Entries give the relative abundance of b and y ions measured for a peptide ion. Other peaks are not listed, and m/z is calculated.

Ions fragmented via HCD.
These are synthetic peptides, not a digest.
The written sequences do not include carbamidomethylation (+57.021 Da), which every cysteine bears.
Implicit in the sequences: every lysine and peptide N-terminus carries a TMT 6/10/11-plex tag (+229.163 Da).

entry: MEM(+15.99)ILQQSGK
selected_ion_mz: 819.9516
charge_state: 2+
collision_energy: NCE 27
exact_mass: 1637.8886
ions:
  - {mz: 361.211, intensity: 999, ion: "b1"}
  - {mz: 376.276, intensity: 500, ion: "y1"}
  - {mz: 433.297, intensity: 999, ion: "y2"}
  - {mz: 490.253, intensity: 999, ion: "b2"}
  - {mz: 520.329, intensity: 999, ion: "y3"}
  - {mz: 637.289, intensity: 500, ion: "b3"}
  - {mz: 648.388, intensity: 999, ion: "y4"}
  - {mz: 750.373, intensity: 500, ion: "b4"}
  - {mz: 776.446, intensity: 999, ion: "y5"}
  - {mz: 863.457, intensity: 500, ion: "b5"}
  - {mz: 889.530, intensity: 999, ion: "y6"}

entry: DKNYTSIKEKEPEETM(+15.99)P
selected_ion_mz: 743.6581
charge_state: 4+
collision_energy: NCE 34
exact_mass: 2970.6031
ions:
  - {mz: 116.071, intensity: 999, ion: "y1"}
  - {mz: 263.106, intensity: 180, ion: "y2"}
  - {mz: 345.197, intensity: 260, ion: "b1"}
  - {mz: 351.731, intensity: 50, ion: "b2^2"}
  - {mz: 364.154, intensity: 40, ion: "y3"}
  - {mz: 408.753, intensity: 110, ion: "b3^2"}
  - {mz: 490.284, intensity: 160, ion: "b4^2"}
  - {mz: 540.808, intensity: 80, ion: "b5^2"}
  - {mz: 546.666, intensity: 80, ion: "b8^3"}
  - {mz: 584.324, intensity: 120, ion: "b6^2"}
  - {mz: 589.680, intensity: 190, ion: "b9^3"}
  - {mz: 640.866, intensity: 80, ion: "b7^2"}
  - {mz: 708.766, intensity: 190, ion: "b10^3"}
  - {mz: 751.780, intensity: 749, ion: "b11^3"}
  - {mz: 819.495, intensity: 90, ion: "b8^2"}
  - {mz: 827.145, intensity: 370, ion: "b13^3"}
  - {mz: 870.160, intensity: 839, ion: "b14^3"}
  - {mz: 876.478, intensity: 70, ion: "y16^3"}
  - {mz: 884.016, intensity: 110, ion: "b9^2"}
  - {mz: 903.842, intensity: 719, ion: "b15^3"}
  - {mz: 952.854, intensity: 180, ion: "b16^3"}

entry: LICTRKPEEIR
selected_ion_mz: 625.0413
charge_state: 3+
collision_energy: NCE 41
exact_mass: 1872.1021
ions:
  - {mz: 175.119, intensity: 769, ion: "y1"}
  - {mz: 288.203, intensity: 999, ion: "y2"}
  - {mz: 343.254, intensity: 270, ion: "b1"}
  - {mz: 417.246, intensity: 130, ion: "y3"}
  - {mz: 437.263, intensity: 60, ion: "b5^2"}
  - {mz: 456.338, intensity: 120, ion: "b2"}
  - {mz: 500.803, intensity: 50, ion: "y6^2"}
  - {mz: 546.288, intensity: 20, ion: "y4"}
  - {mz: 578.854, intensity: 20, ion: "y7^2"}
  - {mz: 616.369, intensity: 120, ion: "b3"}
  - {mz: 629.377, intensity: 30, ion: "y8^2"}
  - {mz: 643.341, intensity: 200, ion: "y5"}
  - {mz: 709.393, intensity: 50, ion: "y9^2"}
  - {mz: 717.417, intensity: 50, ion: "b4"}
  - {mz: 728.939, intensity: 160, ion: "b8^2"}
  - {mz: 765.935, intensity: 80, ion: "y10^2"}
  - {mz: 793.460, intensity: 310, ion: "b9^2"}
  - {mz: 850.003, intensity: 370, ion: "b10^2"}
  - {mz: 873.518, intensity: 70, ion: "b5"}
  - {mz: 1000.599, intensity: 80, ion: "y6"}

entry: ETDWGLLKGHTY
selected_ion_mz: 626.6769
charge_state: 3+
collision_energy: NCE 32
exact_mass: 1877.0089
ions:
  - {mz: 182.081, intensity: 78, ion: "y1"}
  - {mz: 283.129, intensity: 156, ion: "y2"}
  - {mz: 359.213, intensity: 337, ion: "b1"}
  - {mz: 417.737, intensity: 26, ion: "y5^2"}
  - {mz: 420.188, intensity: 78, ion: "y3"}
  - {mz: 460.260, intensity: 39, ion: "b2"}
  - {mz: 474.279, intensity: 65, ion: "y6^2"}
  - {mz: 477.209, intensity: 91, ion: "y4"}
  - {mz: 530.821, intensity: 26, ion: "y7^2"}
  - {mz: 559.332, intensity: 26, ion: "y8^2"}
  - {mz: 575.287, intensity: 804, ion: "b3"}
  - {mz: 652.372, intensity: 208, ion: "y9^2"}
  - {mz: 701.411, intensity: 934, ion: "b8^2"}
  - {mz: 729.922, intensity: 999, ion: "b9^2"}
  - {mz: 798.451, intensity: 156, ion: "b10^2"}
  - {mz: 818.388, intensity: 558, ion: "b5"}
  - {mz: 834.467, intensity: 169, ion: "y5"}
  - {mz: 931.472, intensity: 324, ion: "b6"}
  - {mz: 947.551, intensity: 117, ion: "y6"}
  - {mz: 1044.556, intensity: 78, ion: "b7"}
  - {mz: 1117.657, intensity: 26, ion: "y8"}

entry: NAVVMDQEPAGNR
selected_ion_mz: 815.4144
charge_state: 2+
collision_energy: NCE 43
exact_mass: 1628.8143
ions:
  - {mz: 175.119, intensity: 480, ion: "y1"}
  - {mz: 289.162, intensity: 70, ion: "y2"}
  - {mz: 344.213, intensity: 819, ion: "b1"}
  - {mz: 346.183, intensity: 70, ion: "y3"}
  - {mz: 415.250, intensity: 999, ion: "b2"}
  - {mz: 417.220, intensity: 40, ion: "y4"}
  - {mz: 514.273, intensity: 579, ion: "y5"}
  - {mz: 514.319, intensity: 480, ion: "b3"}
  - {mz: 613.387, intensity: 440, ion: "b4"}
  - {mz: 643.316, intensity: 60, ion: "y6"}
  - {mz: 744.428, intensity: 90, ion: "b5"}
  - {mz: 771.374, intensity: 529, ion: "y7"}
  - {mz: 859.455, intensity: 320, ion: "b6"}
  - {mz: 886.401, intensity: 50, ion: "y8"}
  - {mz: 987.513, intensity: 70, ion: "b7"}
  - {mz: 1017.442, intensity: 60, ion: "y9"}
  - {mz: 1116.510, intensity: 130, ion: "y10"}
  - {mz: 1215.579, intensity: 60, ion: "y11"}
  - {mz: 1286.616, intensity: 40, ion: "y12"}

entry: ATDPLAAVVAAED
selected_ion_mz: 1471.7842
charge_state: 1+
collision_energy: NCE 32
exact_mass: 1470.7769
ions:
  - {mz: 301.207, intensity: 60, ion: "b1"}
  - {mz: 402.255, intensity: 60, ion: "b2"}
  - {mz: 517.282, intensity: 999, ion: "b3"}
  - {mz: 614.335, intensity: 30, ion: "b4"}
  - {mz: 727.419, intensity: 170, ion: "b5"}
  - {mz: 798.456, intensity: 330, ion: "b6"}
  - {mz: 869.493, intensity: 480, ion: "b7"}
  - {mz: 955.509, intensity: 10, ion: "y10"}
  - {mz: 968.561, intensity: 450, ion: "b8"}
  - {mz: 1067.630, intensity: 270, ion: "b9"}
  - {mz: 1138.667, intensity: 150, ion: "b10"}
  - {mz: 1209.704, intensity: 70, ion: "b11"}
  - {mz: 1338.747, intensity: 50, ion: "b12"}

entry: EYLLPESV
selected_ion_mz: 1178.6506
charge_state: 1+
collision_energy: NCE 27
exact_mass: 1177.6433
ions:
  - {mz: 359.213, intensity: 50, ion: "b1"}
  - {mz: 431.214, intensity: 60, ion: "y4"}
  - {mz: 522.276, intensity: 100, ion: "b2"}
  - {mz: 544.298, intensity: 20, ion: "y5"}
  - {mz: 635.360, intensity: 370, ion: "b3"}
  - {mz: 748.444, intensity: 999, ion: "b4"}
  - {mz: 845.497, intensity: 10, ion: "b5"}
  - {mz: 974.540, intensity: 70, ion: "b6"}
  - {mz: 1061.572, intensity: 40, ion: "b7"}

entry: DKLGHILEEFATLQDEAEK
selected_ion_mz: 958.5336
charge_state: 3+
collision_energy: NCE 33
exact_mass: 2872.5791
ions:
  - {mz: 345.197, intensity: 100, ion: "b1"}
  - {mz: 376.276, intensity: 400, ion: "y1"}
  - {mz: 408.273, intensity: 30, ion: "b3^2"}
  - {mz: 436.784, intensity: 50, ion: "b4^2"}
  - {mz: 505.318, intensity: 999, ion: "y2"}
  - {mz: 561.855, intensity: 799, ion: "b6^2"}
  - {mz: 576.355, intensity: 300, ion: "y3"}
  - {mz: 618.397, intensity: 490, ion: "b7^2"}
  - {mz: 682.919, intensity: 669, ion: "b8^2"}
  - {mz: 702.455, intensity: 40, ion: "b2"}
  - {mz: 705.398, intensity: 280, ion: "y4"}
  - {mz: 747.440, intensity: 989, ion: "b9^2"}
  - {mz: 815.539, intensity: 50, ion: "b3"}
  - {mz: 820.425, intensity: 470, ion: "y5"}
  - {mz: 820.974, intensity: 659, ion: "b10^2"}
  - {mz: 856.493, intensity: 579, ion: "b11^2"}
  - {mz: 872.561, intensity: 70, ion: "b4"}
  - {mz: 907.017, intensity: 270, ion: "b12^2"}
  - {mz: 948.484, intensity: 490, ion: "y6"}
  - {mz: 963.559, intensity: 100, ion: "b13^2"}
  - {mz: 1009.620, intensity: 140, ion: "b5"}
  - {mz: 1027.588, intensity: 100, ion: "b14^2"}
  - {mz: 1061.568, intensity: 400, ion: "y7"}
  - {mz: 1085.101, intensity: 140, ion: "b15^2"}
  - {mz: 1122.703, intensity: 70, ion: "b6"}
  - {mz: 1149.623, intensity: 40, ion: "b16^2"}
  - {mz: 1162.615, intensity: 420, ion: "y8"}
  - {mz: 1233.652, intensity: 280, ion: "y9"}
  - {mz: 1235.788, intensity: 40, ion: "b7"}
  - {mz: 1380.721, intensity: 140, ion: "y10"}
  - {mz: 1493.873, intensity: 30, ion: "b9"}
  - {mz: 1509.763, intensity: 100, ion: "y11"}
  - {mz: 1638.806, intensity: 70, ion: "y12"}
  - {mz: 1751.890, intensity: 40, ion: "y13"}